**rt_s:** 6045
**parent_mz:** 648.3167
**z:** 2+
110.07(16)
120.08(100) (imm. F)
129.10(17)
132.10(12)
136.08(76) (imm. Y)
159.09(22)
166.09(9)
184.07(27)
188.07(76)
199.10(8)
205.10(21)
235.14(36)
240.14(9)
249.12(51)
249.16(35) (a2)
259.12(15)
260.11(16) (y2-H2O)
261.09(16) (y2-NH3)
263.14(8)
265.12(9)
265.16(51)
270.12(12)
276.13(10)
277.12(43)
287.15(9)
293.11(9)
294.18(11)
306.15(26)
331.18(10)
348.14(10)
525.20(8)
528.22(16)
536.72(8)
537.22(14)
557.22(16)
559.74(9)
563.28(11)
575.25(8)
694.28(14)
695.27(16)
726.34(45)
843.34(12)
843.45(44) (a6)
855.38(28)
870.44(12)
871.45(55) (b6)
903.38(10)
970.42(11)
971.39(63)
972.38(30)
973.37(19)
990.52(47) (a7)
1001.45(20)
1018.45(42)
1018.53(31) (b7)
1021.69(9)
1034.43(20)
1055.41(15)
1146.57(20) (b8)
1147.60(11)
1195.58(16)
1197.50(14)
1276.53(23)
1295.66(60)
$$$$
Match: LYQRYFFQM
ID confidence: highly likely, 85%
Modified residues: none; Elemental formula: C63H86N14O14S; Precursor mass error: +1.5 ppm; Cleavages seen: 3 of 8; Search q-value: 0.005; Protein match: Adenylate cyclase type 6 (ADCY6, O43306); Location: 139-147; Species: Homo sapiens; Neutral mass: 1294.619 Da; Order not shown by the fragments: L1-F6
Likely co-fragmented peptide: FEYEYAMRW (2+), giving y1 205.10, b2 277.12, y4 563.28, y5 726.34, y6 855.38, y7 1018.45

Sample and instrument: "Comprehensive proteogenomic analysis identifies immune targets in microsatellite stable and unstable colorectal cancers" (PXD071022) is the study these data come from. Organism(s): Homo sapiens. The sample: material: primary tumor tissue (large intestine); clinical group: colorectal adenocarcinoma; extract: HLA class I peptides (W6/32 immunoprecipitation). Enzyme: none (no digestion step). Spectra from Orbitrap Ascend.